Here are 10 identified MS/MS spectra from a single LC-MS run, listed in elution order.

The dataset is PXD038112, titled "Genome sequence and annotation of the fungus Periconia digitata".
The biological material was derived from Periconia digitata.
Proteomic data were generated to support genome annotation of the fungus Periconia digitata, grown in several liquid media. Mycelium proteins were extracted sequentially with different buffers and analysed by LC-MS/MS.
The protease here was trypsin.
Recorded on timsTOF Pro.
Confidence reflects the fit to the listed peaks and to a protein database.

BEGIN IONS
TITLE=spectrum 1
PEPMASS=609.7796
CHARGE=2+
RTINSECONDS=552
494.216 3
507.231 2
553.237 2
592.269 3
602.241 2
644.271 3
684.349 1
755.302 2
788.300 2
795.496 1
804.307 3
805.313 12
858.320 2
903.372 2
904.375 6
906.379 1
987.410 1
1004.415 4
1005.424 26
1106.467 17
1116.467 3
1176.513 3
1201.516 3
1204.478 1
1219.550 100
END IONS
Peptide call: ITTVC[+57.0215]HMGGDK (0.90)
Calculated mass: 1217.5533 Da
Intensity explained: 7%
Protein: Plasma membrane ATPase (PDIGIT_LOCUS4221, A0A9W4U9B9)
Position in protein: 518-528
Organism: Periconia digitata
Identified fragments:
y9	1004.415
y6	644.271
y7	804.307
y10++	553.237
y8	903.372
y9-NH3	987.410

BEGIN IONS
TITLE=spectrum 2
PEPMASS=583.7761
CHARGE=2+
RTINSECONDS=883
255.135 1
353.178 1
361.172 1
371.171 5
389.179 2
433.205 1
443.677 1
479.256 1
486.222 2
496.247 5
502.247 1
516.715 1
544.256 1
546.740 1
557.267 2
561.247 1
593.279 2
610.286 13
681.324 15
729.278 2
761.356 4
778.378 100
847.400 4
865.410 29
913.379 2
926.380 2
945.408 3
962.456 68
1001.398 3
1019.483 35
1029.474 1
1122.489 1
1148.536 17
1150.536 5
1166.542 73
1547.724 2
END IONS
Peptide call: FGPSPANGYTR (0.99)
Calculated mass: 1165.5516 Da
Intensity explained: 87%
Protein: MARVEL domain-containing protein (PDIGIT_LOCUS1678, A0A9W4XQ81)
Position in protein: 182-192
Organism: Periconia digitata
Identified fragments:
y7	778.378
precursor	1166.542
y9	962.456
y10	1019.483
y8	865.410
y6	681.324
y5	610.286
b4-H2O	371.171
y4	496.247
y8-H2O	847.400
y7-NH3	761.356
b4	389.179
b6	557.267
int(PSPA)	353.178
y8++	433.205

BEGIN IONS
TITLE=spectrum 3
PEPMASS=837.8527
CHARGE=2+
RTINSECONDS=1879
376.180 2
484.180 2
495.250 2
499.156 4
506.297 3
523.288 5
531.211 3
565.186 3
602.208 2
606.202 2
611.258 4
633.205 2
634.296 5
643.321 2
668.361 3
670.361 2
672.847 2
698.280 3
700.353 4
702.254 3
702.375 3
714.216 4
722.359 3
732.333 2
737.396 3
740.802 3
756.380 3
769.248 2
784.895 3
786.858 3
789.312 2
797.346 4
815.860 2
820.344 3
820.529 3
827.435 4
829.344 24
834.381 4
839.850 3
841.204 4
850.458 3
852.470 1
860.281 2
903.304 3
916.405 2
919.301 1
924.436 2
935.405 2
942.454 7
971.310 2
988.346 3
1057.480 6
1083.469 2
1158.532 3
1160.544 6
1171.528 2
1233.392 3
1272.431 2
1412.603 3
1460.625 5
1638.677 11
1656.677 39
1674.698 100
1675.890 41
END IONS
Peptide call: QSDADTDDASFDFIK (0.90)
Calculated mass: 1673.7057 Da
Intensity explained: 39%
Protein: Phosphoglycerate mutase-like protein (PDIGIT_LOCUS15395, A0A9W4UU99)
Position in protein: 118-132
Organism: Periconia digitata
Identified fragments:
precursor	1674.698
precursor-NH3++	829.344
y8	942.454
y9	1057.480
y7	827.435
b10-H2O	988.346
y6	756.380
y10	1158.532
y8-H2O	924.436

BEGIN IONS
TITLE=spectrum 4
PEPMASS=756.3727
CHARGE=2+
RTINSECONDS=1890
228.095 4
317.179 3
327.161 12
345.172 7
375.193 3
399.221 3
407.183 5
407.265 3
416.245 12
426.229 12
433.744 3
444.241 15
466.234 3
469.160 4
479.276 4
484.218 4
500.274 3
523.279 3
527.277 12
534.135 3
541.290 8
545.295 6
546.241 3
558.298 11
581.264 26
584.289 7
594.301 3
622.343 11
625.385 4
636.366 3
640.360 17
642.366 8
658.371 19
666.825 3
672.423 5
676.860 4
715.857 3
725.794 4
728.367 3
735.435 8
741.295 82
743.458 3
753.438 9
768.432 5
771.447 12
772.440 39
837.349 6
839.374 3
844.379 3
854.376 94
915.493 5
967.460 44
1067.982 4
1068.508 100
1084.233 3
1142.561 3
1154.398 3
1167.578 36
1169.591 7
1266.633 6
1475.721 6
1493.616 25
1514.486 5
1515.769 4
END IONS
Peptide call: GSTVVTLLC[+57.0215]DGAYR (0.99)
Calculated mass: 1510.7450 Da
Intensity explained: 70%
Protein: Cysteine synthase 1 (PDIGIT_LOCUS2565, A0A9W4XR07)
Position in protein: 334-347
Organism: Periconia digitata
Identified fragments:
y9	1068.508
y7	854.376
y6	741.295
y8	967.460
y10	1167.578
y5	581.264
b7	658.371
b7-H2O	640.360
b5	444.241
b4-H2O	327.161
a5	416.245
b5-H2O	426.229
b6-H2O	527.277
b8	771.447
b8-H2O	753.438
b4	345.172
y10++	584.289
y7-NH3	837.349
b6	545.295
y11	1266.633
b3-H2O	228.095
a4	317.179
y4	466.234
a8	743.458

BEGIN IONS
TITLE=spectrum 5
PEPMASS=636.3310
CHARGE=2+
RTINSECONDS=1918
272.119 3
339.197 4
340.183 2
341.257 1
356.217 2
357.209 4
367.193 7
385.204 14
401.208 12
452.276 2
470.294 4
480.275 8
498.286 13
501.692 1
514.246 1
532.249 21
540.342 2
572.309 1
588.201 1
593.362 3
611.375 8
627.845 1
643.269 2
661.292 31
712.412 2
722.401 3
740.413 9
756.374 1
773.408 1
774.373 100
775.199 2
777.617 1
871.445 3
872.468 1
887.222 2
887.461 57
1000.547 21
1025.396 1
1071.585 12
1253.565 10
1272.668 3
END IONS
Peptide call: EAALILEMPER (0.99)
Calculated mass: 1270.6591 Da
Intensity explained: 90%
Protein: Mitochondrial import inner membrane translocase subunit TIM14 (PDIGIT_LOCUS6186, A0A9W4UC09)
Position in protein: 51-61
Organism: Periconia digitata
Identified fragments:
y6	774.373
y7	887.461
y5	661.292
y8	1000.547
y4	532.249
b4	385.204
b5	498.286
y3	401.208
y9	1071.585
b7	740.413
b5-H2O	480.275
b6	611.375
b4-H2O	367.193
a5	470.294
a4	357.209
b6-H2O	593.362
b3	272.119
b8	871.445
b7-H2O	722.401
y5-H2O	643.269
a7	712.412
int(ILE)	356.217
y6-H2O	756.374
y4-H2O	514.246

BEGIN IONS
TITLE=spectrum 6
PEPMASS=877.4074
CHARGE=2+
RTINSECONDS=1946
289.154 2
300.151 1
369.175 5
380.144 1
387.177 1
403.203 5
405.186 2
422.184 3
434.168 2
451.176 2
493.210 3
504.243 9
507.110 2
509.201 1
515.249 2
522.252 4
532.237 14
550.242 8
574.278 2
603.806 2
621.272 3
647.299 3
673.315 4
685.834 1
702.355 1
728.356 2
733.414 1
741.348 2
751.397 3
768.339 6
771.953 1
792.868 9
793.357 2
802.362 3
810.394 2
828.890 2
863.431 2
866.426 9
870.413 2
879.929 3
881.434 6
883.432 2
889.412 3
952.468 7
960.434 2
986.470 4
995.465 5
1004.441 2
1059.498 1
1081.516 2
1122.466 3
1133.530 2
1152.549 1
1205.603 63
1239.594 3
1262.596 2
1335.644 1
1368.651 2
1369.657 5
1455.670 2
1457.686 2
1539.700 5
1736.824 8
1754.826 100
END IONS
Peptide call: ASGGLESAEALFQASC[+57.0215]R (0.90)
Calculated mass: 1752.8101 Da
Intensity explained: 14%
Protein: Uncharacterized protein (PDIGIT_LOCUS4791, A0A9W4XHE7)
Position in protein: 17-33
Organism: Periconia digitata
Identified fragments:
y8	952.468
y6	768.339
y7	881.434
b8	673.315
b11	986.470
y5	621.272
b9	802.362
y3	422.184
y11	1239.594
y4	493.210
y9	1081.516
b12	1133.530
b6	515.249
y7-H2O	863.431
y13++	741.348
y10	1152.549

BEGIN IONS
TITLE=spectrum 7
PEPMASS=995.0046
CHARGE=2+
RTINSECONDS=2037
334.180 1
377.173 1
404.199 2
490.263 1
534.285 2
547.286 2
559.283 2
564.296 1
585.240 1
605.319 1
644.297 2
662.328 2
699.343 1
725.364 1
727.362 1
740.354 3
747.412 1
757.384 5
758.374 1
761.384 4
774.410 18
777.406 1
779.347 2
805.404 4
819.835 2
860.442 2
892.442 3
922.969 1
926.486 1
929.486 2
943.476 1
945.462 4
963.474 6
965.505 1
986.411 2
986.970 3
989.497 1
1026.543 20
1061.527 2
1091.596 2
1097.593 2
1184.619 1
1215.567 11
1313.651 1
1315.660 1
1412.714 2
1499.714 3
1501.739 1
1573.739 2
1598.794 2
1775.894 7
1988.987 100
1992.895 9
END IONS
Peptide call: NVYLGNLPEEVSEQELR (0.90)
Calculated mass: 1987.9851 Da
Intensity explained: 61%
Protein: RRM domain-containing protein (PDIGIT_LOCUS10392, A0A9W4XX87)
Position in protein: 289-305
Organism: Periconia digitata
Identified fragments:
precursor	1988.987
b7	774.410
y10	1215.567
y15	1775.894
b7-NH3	757.384
y6	761.384
y13	1499.714
b5	547.286
y7	860.442
b6-NH3	644.297
b4	490.263
b12	1315.660
y8	989.497

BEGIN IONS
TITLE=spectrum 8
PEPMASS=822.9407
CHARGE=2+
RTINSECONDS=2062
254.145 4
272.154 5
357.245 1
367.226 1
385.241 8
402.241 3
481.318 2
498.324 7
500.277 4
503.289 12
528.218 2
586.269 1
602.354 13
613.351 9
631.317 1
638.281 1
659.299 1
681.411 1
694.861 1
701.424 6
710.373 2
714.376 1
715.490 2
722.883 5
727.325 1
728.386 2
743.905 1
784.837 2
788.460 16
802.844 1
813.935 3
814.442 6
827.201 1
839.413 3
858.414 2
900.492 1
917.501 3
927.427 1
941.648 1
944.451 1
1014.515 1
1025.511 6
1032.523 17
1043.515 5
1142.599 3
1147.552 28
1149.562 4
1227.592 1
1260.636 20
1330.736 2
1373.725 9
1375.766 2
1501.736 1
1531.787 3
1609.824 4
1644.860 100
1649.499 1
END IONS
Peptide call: LSALLDDESVVTNLR (0.99)
Calculated mass: 1643.8730 Da
Intensity explained: 88%
Protein: Eukaryotic translation initiation factor 3 subunit E (INT6, A0A9W4UKV9)
Position in protein: 102-116
Organism: Periconia digitata
Identified fragments:
precursor	1644.860
y10	1147.552
y11	1260.636
y9	1032.523
y7	788.460
y5	602.354
y4	503.289
y12	1373.725
b6	613.351
b4	385.241
b5	498.324
precursor-H2O++ isotope	814.442
b10-H2O	1025.511
y6	701.424
b10	1043.515
b3	272.154
y13++	722.883
b3-H2O	254.145
y3	402.241
y8	917.501
y14	1531.787
precursor-H2O++	813.935
b11	1142.599
b8-H2O	839.413
b7	728.386
b7-H2O	710.373
b9	944.451
y9-H2O	1014.515
b4-H2O	367.226
y13-NH3++	714.376
a4	357.245

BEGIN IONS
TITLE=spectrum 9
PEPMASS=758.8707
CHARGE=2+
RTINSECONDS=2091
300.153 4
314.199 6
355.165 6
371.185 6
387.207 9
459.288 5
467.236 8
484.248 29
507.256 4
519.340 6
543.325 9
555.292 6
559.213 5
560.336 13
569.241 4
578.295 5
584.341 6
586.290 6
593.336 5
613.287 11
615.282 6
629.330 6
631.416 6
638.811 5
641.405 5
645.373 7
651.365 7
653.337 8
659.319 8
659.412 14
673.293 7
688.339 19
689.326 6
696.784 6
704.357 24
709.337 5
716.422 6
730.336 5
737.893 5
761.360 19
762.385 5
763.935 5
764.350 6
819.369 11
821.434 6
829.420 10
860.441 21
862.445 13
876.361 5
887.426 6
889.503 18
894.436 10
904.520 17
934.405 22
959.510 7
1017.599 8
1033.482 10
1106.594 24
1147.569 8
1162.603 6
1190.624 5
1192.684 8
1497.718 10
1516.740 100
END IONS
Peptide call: AVAELVDMGFPPDR (0.90)
Calculated mass: 1515.7392 Da
Intensity explained: 31%
Protein: UBA domain-containing protein (PDIGIT_LOCUS2675, A0A9W4U5Z7)
Position in protein: 312-325
Organism: Periconia digitata
Identified fragments:
precursor	1516.740
y4	484.248
y8	934.405
y6	688.339
y7	819.369
b8	829.420
b10	1033.482
b4	371.185

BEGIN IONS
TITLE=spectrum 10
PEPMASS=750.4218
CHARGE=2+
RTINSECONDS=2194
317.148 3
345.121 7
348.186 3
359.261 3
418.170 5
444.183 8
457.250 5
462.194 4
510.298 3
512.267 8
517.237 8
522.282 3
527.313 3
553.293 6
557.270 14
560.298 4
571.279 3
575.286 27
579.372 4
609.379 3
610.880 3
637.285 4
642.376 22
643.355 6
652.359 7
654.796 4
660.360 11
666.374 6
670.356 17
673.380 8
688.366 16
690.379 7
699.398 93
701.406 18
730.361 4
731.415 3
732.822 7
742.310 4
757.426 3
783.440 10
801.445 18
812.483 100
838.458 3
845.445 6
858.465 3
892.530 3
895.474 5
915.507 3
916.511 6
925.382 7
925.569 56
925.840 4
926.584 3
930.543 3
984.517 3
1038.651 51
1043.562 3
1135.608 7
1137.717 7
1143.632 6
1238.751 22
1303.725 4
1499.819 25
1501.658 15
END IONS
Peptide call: TC[+57.0215]TVILIGPADLVK (0.99)
Calculated mass: 1498.8429 Da
Intensity explained: 65%
Protein: Uncharacterized protein (PDIGIT_LOCUS12782, A0A9W4XPK6)
Position in protein: 279-292
Organism: Periconia digitata
Identified fragments:
y8	812.483
y7	699.398
y9	925.569
y10	1038.651
b5	575.286
y6	642.376
y12	1238.751
b7	801.445
b6-H2O	670.356
b6	688.366
b5-H2O	557.270
b7-H2O	783.440
b4-H2O	444.183
y11	1137.717
b3-H2O	345.121
b4	462.194
b8	858.465
y3	359.261
y12-H2O++	610.880
y5-H2O	527.313